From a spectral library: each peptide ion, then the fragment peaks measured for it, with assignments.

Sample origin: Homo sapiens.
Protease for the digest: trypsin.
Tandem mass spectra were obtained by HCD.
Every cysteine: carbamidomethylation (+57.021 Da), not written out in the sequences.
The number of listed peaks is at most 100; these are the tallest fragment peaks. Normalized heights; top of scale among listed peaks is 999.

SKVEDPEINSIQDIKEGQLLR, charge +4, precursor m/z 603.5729
101.071;94 = imm Q
102.055;138 = imm E
120.081;108
129.102;438
133.127;155
136.075;53
137.116;87
141.102;137
169.096;192
173.128;125 = internal-SI-CO
174.086;59 = internal-NS-CO
175.118;170 = y1
183.148;72
187.143;44
195.111;47
199.106;73 = b2-NH3
199.180;76
201.122;112 = internal-SI
202.081;137 = internal-NS
211.143;82
216.133;153 = b2
227.101;177 = internal-PE
228.133;72 = internal-IN
229.117;57 = internal-VE
240.132;116
244.092;107 = internal-QD
260.105;56
266.149;72
288.201;54 = y2
297.155;103 = internal-INS-H2O
315.164;110 = internal-INS
315.201;79 = b3
328.663;68 = b6++
337.186;71
340.185;82 = internal-PEI
342.127;59 = internal-EDP
344.142;50 = internal-VED
357.174;110 = internal-EIN
401.286;64 = y3
422.254;120 = y7++
434.240;75
444.248;144
467.795;55
468.049;76
478.796;151 = y8++
478.983;66
479.308;103
482.321;59
505.275;134 = y13+++
513.260;63
536.307;120 = y9++
541.258;154 = b5-H2O
542.251;46
550.267;68 = b10++
558.248;61
559.270;562 = b5
586.365;286 = y5
589.958;64
591.327;210 = y10-H2O++
591.827;399 = y10-NH3++
600.338;391 = y10++
612.665;60
618.335;48 = y16+++
623.394;195
654.428;47
656.322;73 = b6
656.879;255 = y11++
671.328;46
673.357;46
700.396;439 = y12++
715.406;441 = y6
717.970;160
740.386;48
748.415;92 = y13-H2O++
748.906;221 = y13-NH3++
749.407;224 = y13-NH3++ isotope
753.490;59
757.416;746 = y13++
767.353;65 = b7-H2O
773.418;56
785.363;999 = b7
802.012;102
805.446;113 = y14-NH3++
813.957;191 = y14++
814.458;230 = y14++ isotope
843.501;381 = y7
884.426;56
886.064;86
898.443;180 = b8
908.508;94
909.500;54
934.586;109
956.588;167 = y8
963.638;200
1054.587;53 = y9-NH3
1071.612;234 = y9
1081.503;54 = b10-H2O
1099.513;48 = b10
1182.635;58 = y10-NH3
1199.667;183 = y10
P(correct): 0.99

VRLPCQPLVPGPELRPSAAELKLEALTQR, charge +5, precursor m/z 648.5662
101.071;48 = imm Q
115.086;19
120.080;34 = b2-NH3++
129.102;164
136.075;25
155.081;35 = internal-PG
175.118;22 = y1
183.148;140 = internal-LP-CO
185.164;189 = internal-LV-CO
201.122;19
211.143;188 = internal-LP
213.159;231 = internal-LV
237.122;23
239.149;26 = b2-NH3
242.185;17 = internal-LK
256.176;20 = b2
268.169;18
299.677;45
310.210;73 = internal-PLV
312.226;123
313.673;49 = b5++
322.187;54
328.185;18
332.198;65
363.707;27
369.259;61 = b3
377.703;182 = b6++
380.727;21
403.720;21
404.223;57 = y3
412.231;26
417.716;24 = b7-NH3++
426.229;216 = b7++
429.246;50
468.773;83
476.255;17
479.785;34 = y8++
482.771;117 = b8++
483.338;17
496.282;18 = internal-PELR
500.283;64 = y4-NH3
506.539;21
517.306;49 = y4
532.304;59 = b9++
535.335;34
536.327;66 = y9++
544.805;146
545.054;161
545.305;158
553.282;99
567.329;23
571.318;105 = y5-NH3
588.343;120 = y5
609.824;59
622.102;17
626.339;95 = b5
643.366;21
650.344;45
670.385;32
673.870;72
675.046;74
693.719;72 = y19+++
717.383;179 = y6
720.066;28
720.400;50
726.069;999 = y20+++
730.411;54
754.399;358 = b6
757.413;77
759.094;117 = y21+++
794.934;42
822.458;21
824.447;36
829.137;42 = y23+++
829.473;77 = y23+++ isotope
830.467;263 = y7
868.461;21
869.459;25
872.444;176
880.986;38
898.517;18 = y16++
936.532;43
947.511;22 = b8-NH3
958.567;59 = y8
964.533;187 = b8
976.508;17
981.528;20
982.537;21
985.529;138
1011.561;20 = y18++
1012.064;30 = y18++ isotope
1035.606;35 = a9
1040.076;44 = y19++
1063.603;109 = b9
1080.600;18
1081.599;23
1084.595;120
1088.602;164 = y20++
1105.556;98
1218.640;65
P(correct): 0.99

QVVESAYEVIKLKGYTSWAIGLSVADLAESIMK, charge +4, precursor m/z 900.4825
120.081;83
129.102;310 = y1-H2O
130.065;116
130.086;131 = y1-NH3
136.076;257 = imm Y
138.092;76
143.118;79 = internal-IG-CO
147.113;229 = y1
155.118;67
157.133;44 = internal-AI-CO
159.092;242 = imm W
159.113;126 = internal-SV-CO
171.113;45 = internal-IG
173.128;98 = internal-LS-CO
182.129;175
183.113;387 = internal-LS-H2O
185.129;66 = internal-AI
187.108;92 = internal-SV
193.097;41
200.139;253 = a2
201.124;143 = internal-LS
210.124;118 = b2-H2O
211.106;42 = b2-NH3
228.134;188 = b2
229.118;215 = internal-VE
240.135;127 = internal-GLS-H2O
242.150;36 = internal-AIG
258.146;44 = internal-GLS
260.144;37 = y2-H2O
270.108;79
278.154;336 = y2
282.181;157
293.114;103 = internal-YE
298.141;42
300.155;75 = internal-ADL
309.193;95 = b3-H2O
310.175;190 = b3-NH3
327.203;86 = b3
339.202;101
391.238;115 = y3
395.077;478
438.235;93 = b4-H2O
439.217;129 = b4-NH3
451.182;82 = internal-ESAY
456.246;42 = b4
468.244;65
478.269;464 = y4
482.262;89
508.242;43
525.266;109 = b5-H2O
526.256;39 = b5-NH3
532.242;74
579.277;242
589.299;71 = y5-H2O
596.301;105 = b6-H2O
597.286;137 = b6-NH3
607.310;335 = y5
614.312;69 = b6
663.337;39
678.350;420 = y6
679.367;149
700.365;44
706.380;70
759.375;81 = b7-H2O
760.356;196 = b7-NH3
777.389;38
779.377;37
791.433;305 = y7
888.412;237 = b8-H2O
889.395;147 = b8-NH3
906.459;499 = y8
931.493;41
959.507;38
964.505;77
965.524;40
977.498;999 = y9
987.466;221
991.544;69
1005.495;61 = b9
1019.535;38
1021.557;36
1031.556;37
1035.566;154
1059.560;74
1076.566;297 = y10
1100.566;132 = b10-H2O
1101.568;183
1119.589;36
1124.612;39 = y31+++
1125.104;79 = b20-NH3++
1148.642;174
1154.622;40
1163.600;385 = y11
1166.621;38
1205.666;101
1276.674;38 = y12
1277.683;42 = y12 isotope
1318.750;92
1333.706;141 = y13
1360.764;37
P(correct): 0.99

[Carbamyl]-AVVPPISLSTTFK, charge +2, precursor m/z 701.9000
120.081;81 = imm F
123.081;26
129.103;35 = y1-H2O
133.086;10
147.113;23 = y1
157.044;11
162.466;11
169.085;19
175.212;12
177.685;12
183.149;21
186.124;94 = a2
199.181;25
214.118;679 = b2
215.888;16
228.133;14
233.167;14
240.132;14
261.125;15
274.539;13
285.194;17 = a3
294.182;28 = y2
308.197;22 = internal-PPI
313.187;91 = b3
319.789;14
320.160;22
360.196;27
411.254;18
450.926;20
466.885;18
497.282;153 = y9++
502.280;17
531.551;19
545.809;739 = y10++
583.302;28 = y5
595.351;20 = y11++
683.348;21
696.392;31 = y6
779.436;19
783.429;117 = y7
807.030;20
841.576;19
896.502;36 = y8
944.516;28
962.518;29
976.515;21
993.566;222 = y9
1072.604;32 = y10-H2O
1090.612;999 = y10
1143.874;26
P(correct): 0.99

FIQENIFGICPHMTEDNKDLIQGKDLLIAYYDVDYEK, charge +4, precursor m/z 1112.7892
101.071;283 = imm Q
120.080;657 = imm F
129.102;96 = y1-H2O
136.075;172 = imm Y
147.111;79 = y1
233.163;961 = a2
242.148;85
245.127;94
258.108;254
261.158;334 = b2
265.117;155
293.112;148
332.159;84
349.228;107
355.123;99
372.149;201 = internal-QEN
389.217;305 = b3
439.217;237 = y3
440.212;192
468.207;131
476.210;107
485.231;118 = internal-IQEN
518.257;138 = b4
554.243;175 = y4
572.338;103
587.277;82
598.307;95
615.272;170 = b5-NH3
632.299;232 = b5
653.310;189 = y5
700.357;80
717.388;99 = a6
728.354;115 = b6-NH3
745.383;307 = b6
768.333;175 = y6
931.399;243 = y7
1010.115;81
1010.435;79
1015.798;283
1017.520;80
1043.489;175
1043.745;255
1043.987;295
1044.229;176
1044.475;225
1044.826;104
1045.519;88 = b9-NH3
1048.500;152
1066.194;97
1076.526;145
1077.188;105
1077.498;243
1094.459;340 = y8
1100.545;120
1108.529;112 = precursor-NH3++++
1129.520;122 = y28+++
1138.071;113
1157.540;80
1165.498;517 = y9
1167.889;79
1168.543;117
1186.223;145 = y30+++
1186.557;421 = y30+++ isotope
1187.245;281
1188.622;215
1213.585;123
1235.249;316 = y31+++
1235.578;999 = y31+++ isotope
1245.141;80
1249.048;91
1270.115;90
1273.270;179
1278.583;292 = y10
1284.066;80
1295.672;150
1305.626;83
1310.954;131 = y33+++
1348.630;147
1353.960;96 = y34+++
1358.614;98
1360.176;101
1360.681;189
1385.638;120
1390.974;143
1392.619;239
1393.662;80
1396.984;192
1401.110;78
1401.634;141
1402.096;87
1424.206;86
1439.727;91
1475.208;103
1504.735;100 = y12
1523.162;87
1523.704;156
1524.156;136
1524.685;92
1614.256;180
1619.752;144 = y13
P(correct): 0.99

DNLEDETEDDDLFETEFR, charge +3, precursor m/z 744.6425
101.071;71
102.055;121 = imm E
103.054;42
110.071;40
120.081;999 = imm F
129.102;84
133.127;46
136.076;91
143.118;56
147.113;60
151.138;60
158.092;48 = y1-NH3
159.091;48
171.113;46
175.119;174 = y1
181.139;52
183.149;32
185.056;84
185.092;49
185.165;87
187.144;47
195.040;36
199.071;43
201.123;94 = internal-DL-CO
202.082;51 = a2
203.102;46 = internal-ET-CO
212.066;38 = b2-H2O
213.050;48 = b2-NH3
213.087;93 = internal-ET-H2O
213.159;37
215.139;64 = internal-LE-CO
217.082;59 = internal-ED-CO
223.107;95
227.066;52 = internal-ED-H2O
227.102;49
229.118;52 = internal-DL
230.077;452 = b2
231.061;85 = internal-DD
231.097;92 = internal-ET
233.165;110
235.107;41
242.150;32
243.133;41 = internal-LE
245.077;84 = internal-ED
249.123;87 = internal-FE-CO
251.102;77
265.180;38
266.113;32
274.118;58
277.118;92 = internal-FE
298.139;68
305.160;89 = y2-NH3
315.166;39 = a3
322.187;345 = y2
328.113;38 = internal-DET-H2O
342.129;36
343.161;129 = b3
345.140;66
346.087;67 = internal-DDD
346.124;93 = internal-DET
358.161;42 = internal-LED
380.145;65
414.271;55
427.183;45
439.145;36
441.290;47
444.208;35 = a4
451.230;101 = y3
455.177;46 = b4-NH3
457.120;33
457.156;46
472.203;45 = b4
534.267;34 = y4-H2O
552.277;453 = y4
576.178;49
587.230;37 = b5
663.309;99 = y5-H2O
681.320;565 = y5
684.376;134
699.246;33 = b6-NH3
708.880;53
716.273;44 = b6
726.890;107
797.459;44
800.296;32 = b7-NH3
810.378;53 = y6-H2O
811.375;68
828.388;680 = y6
854.482;312
860.426;44
929.460;45
929.962;57
941.472;113 = y7
965.514;56
982.540;182
1056.498;60 = y8
1111.582;98
1171.520;37 = y9
1198.616;121
1286.554;46 = y10
P(correct): 0.99